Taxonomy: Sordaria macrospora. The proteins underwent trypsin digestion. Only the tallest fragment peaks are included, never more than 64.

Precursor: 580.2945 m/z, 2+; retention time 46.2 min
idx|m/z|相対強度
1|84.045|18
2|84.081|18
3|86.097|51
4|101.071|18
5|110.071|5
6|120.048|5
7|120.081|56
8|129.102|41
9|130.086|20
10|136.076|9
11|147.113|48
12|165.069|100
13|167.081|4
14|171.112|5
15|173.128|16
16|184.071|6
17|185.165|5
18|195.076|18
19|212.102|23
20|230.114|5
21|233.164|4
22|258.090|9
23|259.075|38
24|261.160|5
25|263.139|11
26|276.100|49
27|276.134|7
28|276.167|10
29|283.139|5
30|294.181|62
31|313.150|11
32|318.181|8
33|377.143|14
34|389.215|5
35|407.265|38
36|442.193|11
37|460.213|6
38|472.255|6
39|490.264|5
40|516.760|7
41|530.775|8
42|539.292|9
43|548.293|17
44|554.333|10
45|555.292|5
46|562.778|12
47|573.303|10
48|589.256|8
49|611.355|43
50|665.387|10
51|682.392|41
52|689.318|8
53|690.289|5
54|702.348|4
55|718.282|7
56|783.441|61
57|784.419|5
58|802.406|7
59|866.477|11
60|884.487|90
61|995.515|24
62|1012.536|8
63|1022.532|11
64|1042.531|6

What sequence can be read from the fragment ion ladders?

Converting the precursor at m/z 580.2945 (2+) to neutral mass gives 1158.574 Da.

From a start of water plus a proton (19.018), the y ions read from the C-terminal end:
y1 147.113: +128.095 = K
y2 294.181: +147.068 = F
y3 407.265: +113.084 = L/I
y4 554.333: +147.068 = F
y5 611.355: +57.022 = G
y6 682.392: +71.037 = A
y7 783.441: +101.049 = T
y8 884.487: +101.046 = T
y9 1012.536: +128.049 = Q
Subtract the last y ion from the whole peptide (MH+): 147.05 = M(+15.99)

The peptide assignment is M[Oxidation]QTTAGFLFK, for which the calculated mass is 1158.574 Da. The mass differences alone cannot distinguish L from I.

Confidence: 99%
Ions assigned: 84.045: imm(Q-NH3) | 84.081: imm(K-NH3) | 86.097: imm(L/I) | 101.071: imm(Q) | 120.048: a(1) | 120.081: imm(F) | 129.102: y(1)-H2O | 130.086: y(1)-NH3 | 147.113: y(1) | 212.102: b(2)-CH4SO | 230.114: internal QT | 233.164: internal FL-CO | 258.090: b(2)-H2O | 259.075: b(2)-NH3 | 261.160: internal FL | 276.100: b(2) | 276.134: internal AGF | 294.181: y(2) | 313.150: b(3)-CH4SO | 318.181: internal GFL | 389.215: internal AGFL | 407.265: y(3) | 548.293: prec-CH4SO++ | 554.333: y(4) | 611.355: y(5) | 682.392: y(6) | 783.441: y(7) | 802.406: b(8)-CH4SO | 866.477: y(8)-H2O | 884.487: y(8) | 995.515: y(9)-NH3 | 1012.536: y(9)